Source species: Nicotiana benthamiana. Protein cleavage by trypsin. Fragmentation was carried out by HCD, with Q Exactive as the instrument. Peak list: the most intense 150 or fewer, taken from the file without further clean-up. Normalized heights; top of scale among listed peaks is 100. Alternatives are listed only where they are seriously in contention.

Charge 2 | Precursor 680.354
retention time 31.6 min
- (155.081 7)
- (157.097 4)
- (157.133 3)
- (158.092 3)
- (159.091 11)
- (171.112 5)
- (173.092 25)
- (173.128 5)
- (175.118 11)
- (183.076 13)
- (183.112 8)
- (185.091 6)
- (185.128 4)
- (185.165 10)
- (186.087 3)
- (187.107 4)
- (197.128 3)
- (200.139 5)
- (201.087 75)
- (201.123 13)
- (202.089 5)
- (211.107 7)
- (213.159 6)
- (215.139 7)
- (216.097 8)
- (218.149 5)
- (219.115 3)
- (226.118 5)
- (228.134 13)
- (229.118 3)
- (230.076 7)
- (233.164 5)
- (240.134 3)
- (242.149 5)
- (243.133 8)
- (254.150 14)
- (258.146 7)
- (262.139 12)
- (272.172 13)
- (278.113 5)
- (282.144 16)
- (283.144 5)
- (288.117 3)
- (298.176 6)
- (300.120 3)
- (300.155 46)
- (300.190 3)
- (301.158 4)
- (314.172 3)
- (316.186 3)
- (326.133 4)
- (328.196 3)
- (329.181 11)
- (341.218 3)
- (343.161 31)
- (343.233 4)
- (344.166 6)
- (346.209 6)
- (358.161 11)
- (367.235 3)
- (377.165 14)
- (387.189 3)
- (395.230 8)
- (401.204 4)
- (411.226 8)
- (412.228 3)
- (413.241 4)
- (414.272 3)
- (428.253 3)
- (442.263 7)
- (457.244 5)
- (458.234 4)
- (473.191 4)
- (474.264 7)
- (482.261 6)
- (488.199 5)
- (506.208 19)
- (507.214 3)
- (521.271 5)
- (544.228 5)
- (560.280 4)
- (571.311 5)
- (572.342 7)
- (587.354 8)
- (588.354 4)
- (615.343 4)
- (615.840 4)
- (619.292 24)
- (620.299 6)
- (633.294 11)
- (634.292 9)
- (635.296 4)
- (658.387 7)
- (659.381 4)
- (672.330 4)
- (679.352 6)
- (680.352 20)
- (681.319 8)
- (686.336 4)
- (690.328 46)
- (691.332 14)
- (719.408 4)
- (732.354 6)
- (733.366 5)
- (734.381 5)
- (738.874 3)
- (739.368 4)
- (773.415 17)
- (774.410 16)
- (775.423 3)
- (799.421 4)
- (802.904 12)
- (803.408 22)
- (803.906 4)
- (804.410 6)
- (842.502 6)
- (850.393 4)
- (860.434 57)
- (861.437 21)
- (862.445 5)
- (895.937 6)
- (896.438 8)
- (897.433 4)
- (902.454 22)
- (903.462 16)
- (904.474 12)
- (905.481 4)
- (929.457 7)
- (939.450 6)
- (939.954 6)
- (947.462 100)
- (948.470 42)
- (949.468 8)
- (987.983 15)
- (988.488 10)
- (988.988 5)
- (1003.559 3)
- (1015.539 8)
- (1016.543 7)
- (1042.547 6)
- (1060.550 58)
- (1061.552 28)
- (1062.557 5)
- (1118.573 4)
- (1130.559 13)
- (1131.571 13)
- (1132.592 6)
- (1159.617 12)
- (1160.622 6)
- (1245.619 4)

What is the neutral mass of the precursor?
The expression (m/z − 1.00728) × 2 evaluates to 1358.693 Da.

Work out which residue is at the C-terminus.
K, that is, lysine.

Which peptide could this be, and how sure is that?
EAVLSGIALEDDK (confidence 0.99)

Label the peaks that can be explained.
947.462 = y9+, 201.087 = b2+, 1060.550 = y10+, 860.434 = y8+, 300.155 = b3+, 690.328 = y6+, 948.470 = y9+ iso1, 1061.552 = y10+ iso1, 173.092 = a2+, 619.292 = y5+, 803.408 = y7+, 861.437 = y8+ iso1, 680.352 = precursor++, 506.208 = y4+, 282.144 = b3-H2O+, 377.165 = y3+, 691.332 = y6+ iso1, 183.076 = b2-H2O+, 201.123 = internal LS, 262.139 = y2+, 1159.617 = y11+, 329.181 = internal SGIA, 358.161 = internal LED, 185.165 = internal VL-CO, 183.112 = internal LS-H2O, 395.230 = b4-H2O+, 949.468 = y9+ iso2, 243.133 = internal LE, 929.457 = y9-H2O+, 215.139 = internal LE-CO, 258.146 = internal LSG, 213.159 = internal VL, 620.299 = y5+ iso1, 1160.622 = y11+ iso1, 1042.547 = y10-H2O+, 482.261 = b5-H2O+, 804.410 = y7+ iso1, 488.199 = y4-H2O+, 862.445 = y8+ iso2, 173.128 = internal LS-CO, 1062.557 = y10+ iso2, 571.311 = y11-H2O++, 242.149 = internal GIA, 171.112 = internal AV, 202.089 = b2+ iso1, 413.241 = b4+, 185.128 = internal IA, 301.158 = b3+ iso1, 240.134 = internal LSG-H2O, 300.190 = internal VLS, 507.214 = y4+ iso1, 314.172 = internal ALE, 157.133 = internal IA-CO
Further peaks fit a co-eluting peptide: LNDLEDALQQAK, 2+, precursor 679.35. Ions: 218.149 = y2+, 228.134 = b2+, 343.161 = b3+, 346.209 = y3+, 474.264 = y4+, 587.354 = y5+, 658.387 = y6+, 773.415 = y7+, 902.454 = y8+, 1015.539 = y9+, 1130.559 = y10+